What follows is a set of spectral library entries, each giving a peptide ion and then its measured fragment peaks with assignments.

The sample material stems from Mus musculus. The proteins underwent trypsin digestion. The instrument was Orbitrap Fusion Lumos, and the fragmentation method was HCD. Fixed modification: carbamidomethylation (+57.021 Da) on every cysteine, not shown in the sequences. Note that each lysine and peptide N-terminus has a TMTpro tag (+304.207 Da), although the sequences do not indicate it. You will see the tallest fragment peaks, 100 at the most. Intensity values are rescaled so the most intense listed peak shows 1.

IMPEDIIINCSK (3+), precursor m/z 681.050
110.071|0.05
120.081|0.06
136.076|0.04
156.159|0.02
157.097|0.03
157.162|0.03
158.092|0.03
159.092|0.04
173.150|0.02
175.119|0.04
178.260|0.12
199.180|0.04 = internal II-CO
201.123|0.04
210.026|0.08
212.041|0.03
213.087|0.09
227.102|0.03 = internal PE
227.175|0.03 = internal II
228.134|0.05 = internal IN
230.170|0.09
232.177|0.02
239.095|0.04
270.181|0.05
273.119|0.03
275.081|0.05 = internal NC
305.215|0.11 = tag ion
310.140|0.17
312.156|0.08
321.210|0.13
323.224|0.02
342.130|0.33 = internal PED
349.695|0.04 = y(3) 2+
369.250|0.02
381.214|0.11
388.163|0.05 = internal INC
388.288|0.10
390.304|0.04 = a(1)
395.193|0.03
409.209|0.12
413.203|0.03
418.299|0.25 = b(1)
445.735|0.09
451.320|0.37 = y(1)
455.213|0.03 = internal PEDI
473.171|0.02 = internal MPED
479.351|0.03
479.770|0.02
488.280|0.02
492.246|0.03
502.278|0.03
502.780|0.03
508.282|0.06
510.256|0.06
520.343|0.02 = y(2)-H2O
535.306|0.03
538.352|0.39 = y(2)
548.336|0.04
549.339|0.62 = b(2)
552.368|0.07
562.316|0.03
564.405|0.03
564.825|0.03
567.277|0.02
580.403|0.07
584.268|0.16
630.882|0.03
631.382|0.29
634.373|0.04
636.302|0.03
645.427|0.02
653.325|0.03
663.311|0.03
664.294|0.05
665.450|0.02
695.370|0.02
698.383|0.26 = y(3)
706.418|0.03
708.368|0.03
731.346|0.02
751.408|0.02
752.392|0.04
762.957|0.03
775.434|0.06 = b(4)
780.421|0.04
794.416|0.02 = y(4)-H2O
795.399|0.08 = y(4)-NH3
812.426|0.31 = y(4)
823.393|0.04
889.459|0.03
890.462|1.00 = b(5)
894.411|0.08
908.481|0.06 = y(5)-NH3
925.511|0.14 = y(5)
975.551|0.02 = a(6)
993.481|0.04
1003.547|0.42 = b(6)
1065.542|0.03
1092.543|0.02
1106.646|0.04
1116.629|0.12 = b(7)
Match confidence: near certain, 99%

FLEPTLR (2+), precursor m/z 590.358
102.055|0.02 = immonium E
110.071|0.03
112.087|0.02 = immonium R-NH3
113.619|0.01
113.623|0.01
113.730|0.02
113.735|0.01
113.842|0.02
113.953|0.01
115.087|0.02
116.071|0.02
120.081|0.03 = immonium F
136.076|0.02
156.113|0.02
158.092|0.06 = y(1)-NH3
171.113|0.02
175.119|0.41 = y(1)
178.254|0.02
178.263|0.11
181.097|0.05
197.128|0.01
199.108|0.05
215.139|0.02
228.171|0.01
230.170|0.12
232.177|0.02
241.119|0.02
269.113|0.01
271.177|0.08 = y(2)-NH3
288.204|0.04 = y(2)
294.182|0.03 = internal PTL-H2O
305.215|0.10 = tag ion
310.140|0.01
312.191|0.01 = internal PTL
323.225|0.03
329.218|0.02
365.228|0.01
371.240|0.01 = y(3)-H2O
372.224|0.03 = y(3)-NH3
376.289|0.02
382.209|0.02
388.288|0.02
404.283|0.03
405.286|0.05
423.223|0.01
424.288|0.04 = a(1)
426.272|0.04
434.258|0.02
442.277|0.04
451.267|0.02
451.321|0.09
452.283|0.20 = b(1)
468.293|0.04 = y(4)-H2O
469.277|0.19 = y(4)-NH3
475.321|0.02
476.324|0.07
477.265|0.02
477.327|0.15
486.304|0.74 = y(4)
519.309|0.02
537.373|0.01 = a(2)
562.351|0.03
562.415|0.04
565.367|0.18 = b(2)
565.414|0.02
568.345|0.05
581.352|0.04 = parent-H2O 2+
598.321|0.02 = y(5)-NH3
615.346|0.03 = y(5)
666.416|0.09 = a(3)
694.410|0.55 = b(3)
719.427|0.04
728.429|0.09 = y(6)
791.460|0.01 = b(4)
832.516|0.01
848.480|0.04
864.515|0.02 = a(5)
874.502|0.08 = b(5)-H2O
892.512|0.11 = b(5)
932.518|0.04
948.536|0.02
950.543|0.12
963.545|0.01
977.599|0.03
978.557|0.01
979.565|0.04
981.562|0.02
1001.537|0.01
1002.551|0.04
1004.550|0.05
1005.560|0.12
1007.568|0.09
1019.571|0.44
1022.581|0.82
1023.585|1.00
1025.588|0.55
1048.569|0.03
1049.574|0.03
1050.578|0.07
1053.585|0.05
Match confidence: near certain, 99%

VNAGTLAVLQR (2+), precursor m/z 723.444
112.087|0.01 = immonium R-NH3
115.843|0.02
142.859|0.02
143.118|0.02
143.193|0.02
143.304|0.02
143.416|0.03
143.527|0.03
158.093|0.02 = y(1)-NH3
173.150|0.02
175.119|0.26 = y(1)
178.262|0.07
230.170|0.14
232.177|0.02
242.151|0.04
268.141|0.02
269.125|0.02
286.151|0.08 = y(2)-NH3
303.178|0.03 = y(2)
304.231|0.02
305.215|0.13 = tag ion
326.146|0.02
344.157|0.02 = internal NAGT
365.215|0.06
374.219|0.07
376.288|0.16 = a(1)
382.209|0.04
399.236|0.07 = y(3)-NH3
404.283|0.26 = b(1)
407.760|0.02
416.262|0.07 = y(3)
421.757|0.16
430.762|0.06
451.321|0.02
466.281|0.10
498.304|0.02 = y(4)-NH3
510.269|0.02
511.254|0.02
515.331|0.04 = y(4)
518.326|0.13 = b(2)
528.280|0.02
533.326|0.04
561.368|0.04 = a(3)
569.340|0.02 = y(5)-NH3
586.368|0.05 = y(5)
589.363|0.07 = b(3)
609.334|0.02
610.321|0.02
621.426|0.02
627.346|0.02
646.385|0.05 = b(4)
680.397|0.02
691.422|0.06
699.452|0.05 = y(6)
701.434|0.02
702.447|0.02
703.406|0.02
714.435|0.06 = parent-H2O 2+
714.930|0.11 = parent-NH3 2+
719.440|0.02 = a(5)
729.424|0.09 = b(5)-H2O
747.433|0.18 = b(5)
777.442|0.02
800.500|0.03 = y(7)
832.529|0.02
842.505|0.03 = b(6)-H2O
857.522|0.16 = y(8)
860.517|0.11 = b(6)
874.498|0.02
928.559|0.15 = y(9)
931.554|0.22 = b(7)
1025.575|0.07 = y(10)-NH3
1030.621|0.15 = b(8)
1042.602|0.49 = y(10)
1053.568|0.02
1134.657|0.01
1141.670|0.09
1143.707|0.05 = b(9)
1198.694|0.04
1199.681|0.02
1214.710|0.03
1216.714|0.24
1225.716|0.03
1229.713|0.02
1244.731|0.02
1245.728|0.02
1247.732|0.03
1268.720|0.06
1270.731|0.06
1271.735|0.08
1272.734|0.10
1273.736|0.13
1285.742|0.50
1287.751|0.33
1288.752|0.72
1289.755|0.84
1290.762|1.00
1314.746|0.03
1316.741|0.05
1319.758|0.06
Match confidence: near certain, 99%

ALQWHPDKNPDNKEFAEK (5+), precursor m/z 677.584
101.071|0.03 = immonium Q
110.071|0.74 = immonium H
120.081|0.04 = immonium F
159.092|0.36 = immonium W
178.257|0.12
178.267|0.06
222.104|0.05
230.171|0.34
232.177|0.05
234.103|0.03
279.125|0.03
296.151|0.06
305.215|0.23 = tag ion
323.225|0.04
348.257|0.04 = a(1)
349.082|0.07
376.252|0.24 = b(1)
380.221|0.04
388.289|0.16
389.713|0.06
418.301|0.06
434.263|0.04
438.222|0.03
448.260|0.04
451.321|0.27 = y(1)
456.773|0.13
470.771|0.09 = b(5) 2+
489.337|0.28 = b(2)
506.363|0.08
547.353|0.05 = internal KN
548.377|0.07
562.353|0.04 = y(2)-H2O
566.993|0.04 = b(9) 3+
574.390|0.05
576.811|0.04 = b(7) 2+
580.364|0.11 = y(2)
589.402|0.06 = a(3)
596.354|0.12
616.393|0.05
617.396|1.00 = b(3)
634.424|0.04
638.020|0.04
645.396|0.05
646.358|0.04
651.401|0.21 = y(3)
674.417|0.05
680.413|0.04 = y(6) 2+
709.435|0.08
731.438|0.05
737.436|0.15 = y(7) 2+
744.769|0.03 = y(11) 3+
759.427|0.19
763.420|0.03
763.754|0.05
775.481|0.24 = a(4)
783.111|0.04 = y(12) 3+
784.413|0.04
789.691|0.04
798.470|0.16 = y(4)
803.476|0.56 = b(4)
803.946|0.03
806.694|0.04
806.947|0.06
807.197|0.09
807.699|0.14
807.947|0.17
808.435|0.12
808.512|0.06
809.788|0.05
815.125|0.03
815.460|0.28 = y(13) 3+
821.482|0.03
823.954|0.04
843.473|0.15 = y(9) 2+
861.480|0.04
900.495|0.04 = y(10) 2+
907.575|0.09
912.544|0.07 = a(5)
923.505|0.03 = b(5)-NH3
927.514|0.09 = y(5)
936.545|0.03
938.556|0.06
940.536|0.17 = b(5)
956.018|0.04 = b(11) 2+
971.516|0.09 = internal PDKNPD
1000.211|0.03
1018.546|0.05
1021.879|0.04
1023.553|0.03
1038.581|0.06
1070.580|0.03
1085.554|0.04
1142.619|0.06
1143.120|0.11
1144.625|0.24
1316.731|0.04
1317.733|0.05
1528.816|0.03
1529.814|0.03
1530.816|0.04
Match confidence: near certain, 99%